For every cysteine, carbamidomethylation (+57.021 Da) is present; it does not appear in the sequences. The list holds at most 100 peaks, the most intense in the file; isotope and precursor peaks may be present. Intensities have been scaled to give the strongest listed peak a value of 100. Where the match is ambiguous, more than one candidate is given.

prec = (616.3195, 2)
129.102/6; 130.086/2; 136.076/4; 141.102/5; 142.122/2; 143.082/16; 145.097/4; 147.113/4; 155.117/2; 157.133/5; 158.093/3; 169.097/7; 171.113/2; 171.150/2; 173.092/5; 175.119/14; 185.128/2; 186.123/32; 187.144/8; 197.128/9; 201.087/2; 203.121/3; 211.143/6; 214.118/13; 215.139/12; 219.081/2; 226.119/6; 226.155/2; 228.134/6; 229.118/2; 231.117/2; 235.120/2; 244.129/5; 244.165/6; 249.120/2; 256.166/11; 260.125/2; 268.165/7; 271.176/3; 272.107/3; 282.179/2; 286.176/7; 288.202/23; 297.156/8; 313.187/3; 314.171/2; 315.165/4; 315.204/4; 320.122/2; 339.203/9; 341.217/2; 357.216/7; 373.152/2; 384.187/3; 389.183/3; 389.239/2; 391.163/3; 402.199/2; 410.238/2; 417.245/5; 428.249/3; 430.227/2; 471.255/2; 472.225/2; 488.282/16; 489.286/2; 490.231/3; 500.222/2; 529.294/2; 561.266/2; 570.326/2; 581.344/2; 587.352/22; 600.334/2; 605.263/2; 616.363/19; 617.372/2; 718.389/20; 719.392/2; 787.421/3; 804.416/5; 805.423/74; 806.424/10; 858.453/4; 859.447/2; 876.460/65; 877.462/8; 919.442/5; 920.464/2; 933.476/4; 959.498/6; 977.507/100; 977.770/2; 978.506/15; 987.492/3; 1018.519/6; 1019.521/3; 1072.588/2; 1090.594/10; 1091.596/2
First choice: NVVDGFAVDAPK
ID confidence: 0.90
Theoretical neutral mass: 1230.6245 Da
Error: -0.0 ppm
Matched intensity: 13%
Bond coverage: 9 of 11
Peptide ends: one end was not made by the enzyme
Residues the ladder does not order: N1-V2, G5-F6
Peak identities: 129.10 y1-H2O+, 130.09 y1-NH3+, 147.11 y1+, 186.12 a2+, 214.12 b2+, 226.16 y2-H2O+, 244.17 y2+, 313.19 b3+, 315.20 y3+, 430.23 y4+, 529.29 y5+, 600.33 y6+, 804.42 y8+, 919.44 y9+, 1018.52 y10+, 1019.52 y10+ 13C

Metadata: Species: Cupriavidus metallidurans CH34. Conditions of this sample: medium: Tris-buffered mineral salt medium with sodium gluconate. Enzymatic digestion was performed using trypsin. Tandem mass spectra were obtained on Orbitrap Exploris 480 by means of HCD fragmentation.